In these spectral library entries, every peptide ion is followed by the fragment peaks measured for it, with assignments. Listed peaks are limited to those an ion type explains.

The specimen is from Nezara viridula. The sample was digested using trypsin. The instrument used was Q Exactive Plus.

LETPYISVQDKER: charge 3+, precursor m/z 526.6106
136.075 827 imm(Y)
175.119 461 y(1)
215.139 999 a(2)
243.133 721 b(2)
362.172 162 internal TPY
412.220 196 y(10)+++
432.256 128 y(3)
487.763 213 y(8)++
547.283 177 y(4)
569.297 258 y(9)++
617.824 683 y(10)++
668.350 283 y(11)++
774.402 234 y(6)
861.442 713 y(7)
974.522 326 y(8)
1137.588 188 y(9)
Assignment confidence: 0.99